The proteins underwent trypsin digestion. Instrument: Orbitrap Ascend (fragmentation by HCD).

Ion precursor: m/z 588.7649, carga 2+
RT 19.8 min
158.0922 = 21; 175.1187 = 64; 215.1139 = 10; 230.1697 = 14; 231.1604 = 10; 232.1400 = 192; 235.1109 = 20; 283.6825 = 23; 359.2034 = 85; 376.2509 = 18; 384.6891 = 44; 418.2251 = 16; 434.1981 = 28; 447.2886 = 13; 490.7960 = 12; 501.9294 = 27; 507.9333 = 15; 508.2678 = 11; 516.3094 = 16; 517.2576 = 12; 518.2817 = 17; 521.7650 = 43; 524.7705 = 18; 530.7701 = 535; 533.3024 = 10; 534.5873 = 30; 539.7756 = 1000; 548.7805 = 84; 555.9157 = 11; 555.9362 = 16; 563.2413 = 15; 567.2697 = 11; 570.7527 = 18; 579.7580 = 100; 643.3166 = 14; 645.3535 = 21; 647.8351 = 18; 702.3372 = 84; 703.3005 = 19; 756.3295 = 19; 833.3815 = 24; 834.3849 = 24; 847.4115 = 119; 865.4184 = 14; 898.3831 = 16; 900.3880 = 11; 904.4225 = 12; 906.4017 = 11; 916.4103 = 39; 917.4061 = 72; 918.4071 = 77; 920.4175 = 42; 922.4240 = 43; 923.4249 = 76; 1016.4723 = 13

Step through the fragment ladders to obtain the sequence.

The precursor at m/z 588.7649 with charge 2+ has a neutral mass of 1175.515 Da.

We read the y series from the C-terminus, starting from water plus a proton (19.018):
y1 175.1187: +156.1009 = R
y2 232.1400: +57.0213 = G
y4 434.1981: +202.0581 = a gap, perhaps A + M, or D + S
y5 563.2413: +129.0432 = E
Mass difference, last y ion to MH+: 613.28 = an unread stretch

b ions, from the N-terminus, starting at a proton (1.007):
b1 376.2509: +375.2436 = A with the terminal +304.21
b2 447.2886: +71.0377 = A

b 447.2886 plus y 563.2413 differs from the neutral mass plus two protons by 167.00 = S(+79.97)

These singly charged ions give only part of the sequence: (+304.21)-AAS(+79.97)E{202.0581}GR.

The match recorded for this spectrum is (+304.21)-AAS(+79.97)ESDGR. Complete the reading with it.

The gap of 202.0581 is SD, calculated 202.059.
Whole peptide: calculated 1175.514 Da, measured 1175.515.

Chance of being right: 99%
Ions assigned: y1 at 175.12, y2 at 232.14, y4 at 434.20, y5 at 563.24, b1 at 376.25, b2 at 447.29, y1-NH3 at 158.09, y2-NH3 at 215.11, y7-H3PO4 at 703.30, b3-H3PO4 at 516.31, b4-H3PO4 at 645.35, b6-H3PO4 at 847.41, precursor-H3PO4++ at 539.78, precursor-H2O++ at 579.76